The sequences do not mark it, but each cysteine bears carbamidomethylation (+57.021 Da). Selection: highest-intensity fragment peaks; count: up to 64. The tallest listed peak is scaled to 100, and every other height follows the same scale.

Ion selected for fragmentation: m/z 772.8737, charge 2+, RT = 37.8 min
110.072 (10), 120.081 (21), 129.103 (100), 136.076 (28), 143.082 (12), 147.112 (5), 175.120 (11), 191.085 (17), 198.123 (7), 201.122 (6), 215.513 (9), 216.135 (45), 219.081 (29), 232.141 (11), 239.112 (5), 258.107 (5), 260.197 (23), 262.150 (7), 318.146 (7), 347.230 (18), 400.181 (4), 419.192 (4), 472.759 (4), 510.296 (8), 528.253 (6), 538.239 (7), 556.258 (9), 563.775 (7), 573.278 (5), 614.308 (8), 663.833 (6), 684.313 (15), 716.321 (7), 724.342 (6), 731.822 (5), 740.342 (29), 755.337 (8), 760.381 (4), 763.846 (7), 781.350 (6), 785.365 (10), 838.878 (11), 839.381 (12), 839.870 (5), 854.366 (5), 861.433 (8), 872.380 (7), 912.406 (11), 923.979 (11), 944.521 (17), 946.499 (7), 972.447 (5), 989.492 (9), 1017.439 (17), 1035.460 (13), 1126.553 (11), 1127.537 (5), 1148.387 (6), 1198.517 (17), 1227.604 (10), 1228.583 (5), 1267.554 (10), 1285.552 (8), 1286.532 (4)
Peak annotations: 260.197 = y(2) | 347.230 = y(3) | 510.296 = y(4) | 760.381 = y(6) | 861.433 = y(7) | 989.492 = y(8) | 1126.553 = y(9) | 563.775 = y(9)++ | 1227.604 = y(10) | 614.308 = y(10)++ | 663.833 = y(11)++ | 219.081 = b(2) | 318.146 = b(3) | 419.192 = b(4) | 556.258 = b(5) | 684.313 = b(6) | 785.365 = b(7) | 872.380 = b(8) | 1035.460 = b(9) | 1198.517 = b(10) | 1285.552 = b(11) | 538.239 = b(5)-H2O | 854.366 = b(8)-H2O | 1017.439 = b(9)-H2O | 1267.554 = b(11)-H2O | 191.085 = a(2) | 198.123 = int(SK-H2O) | 201.122 = int(VT) | 216.135 = int(SK) | 239.112 = int(TH) | 110.072 = imm. H | 136.076 = imm. Y
Best hit: SMVTHQTSYYSKL
Estimated probability: 99%
Other possibilities: none
Chemical formula: C68H105N17O22S | Error: -0.8 ppm | Protein match: Glycolate Oxidase (GOX, D8LDI6) | Taxon: Ectocarpus siliculosus | Neutral mass: 1543.733 Da

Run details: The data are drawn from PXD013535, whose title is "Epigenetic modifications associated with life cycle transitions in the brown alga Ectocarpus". Sample source (organism): Ectocarpus siliculosus. Cleavage enzyme: trypsin. Tandem mass spectra were obtained on Q Exactive HF-X by means of HCD fragmentation.